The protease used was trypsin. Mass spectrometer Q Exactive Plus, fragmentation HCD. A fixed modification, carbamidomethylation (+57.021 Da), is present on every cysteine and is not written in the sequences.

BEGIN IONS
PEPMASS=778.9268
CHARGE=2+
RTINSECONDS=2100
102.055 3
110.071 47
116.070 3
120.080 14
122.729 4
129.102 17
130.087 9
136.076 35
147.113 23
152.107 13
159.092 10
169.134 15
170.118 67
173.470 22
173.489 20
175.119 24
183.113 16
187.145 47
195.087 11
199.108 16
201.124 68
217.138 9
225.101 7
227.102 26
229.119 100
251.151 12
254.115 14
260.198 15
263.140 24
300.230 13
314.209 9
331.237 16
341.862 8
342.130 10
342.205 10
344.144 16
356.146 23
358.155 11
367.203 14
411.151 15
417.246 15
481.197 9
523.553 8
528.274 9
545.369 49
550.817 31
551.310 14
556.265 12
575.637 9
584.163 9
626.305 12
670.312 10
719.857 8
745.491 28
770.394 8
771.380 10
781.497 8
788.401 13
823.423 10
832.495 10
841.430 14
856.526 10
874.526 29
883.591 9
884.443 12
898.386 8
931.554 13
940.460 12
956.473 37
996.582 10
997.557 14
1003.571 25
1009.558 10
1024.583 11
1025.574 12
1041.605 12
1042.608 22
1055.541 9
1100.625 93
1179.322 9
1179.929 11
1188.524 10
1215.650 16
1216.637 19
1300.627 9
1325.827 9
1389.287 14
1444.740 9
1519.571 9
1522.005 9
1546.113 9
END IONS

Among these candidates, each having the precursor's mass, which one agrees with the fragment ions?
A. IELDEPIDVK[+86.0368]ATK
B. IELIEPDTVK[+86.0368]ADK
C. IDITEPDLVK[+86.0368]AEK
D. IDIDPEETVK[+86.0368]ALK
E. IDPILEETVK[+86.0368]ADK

Choice D (IDIDPEETVK[+86.0368]ALK). Counting the matched b and y ions gives 1 for A, 1 for B, 4 for C, 12 for D and 2 for E.

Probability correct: 90%
Matched peaks: 147.113 (y1 +K), 260.198 (y2 +L), 331.237 (y3 +A), 545.369 (y4 +K[+86.0368]), 745.491 (y6 +TV), 874.526 (y7 +E), 1003.571 (y8 +E), 1100.625 (y9 +P), 550.817 (y9++), 1215.650 (y10 +D), 229.119 (b2 +ID), 342.205 (b3 +I), 129.102 (y1-H2O), 130.087 (y1-NH3), 856.526 (y7-H2O), 201.124 (a2), 314.209 (a3), 342.130 (internal-DPE), 344.144 (internal-DID), 356.146 (internal-PEE), 556.265 (internal-PEETV), 770.394 (internal-PEETVK[+86.0368]), 102.055 (Imm-E)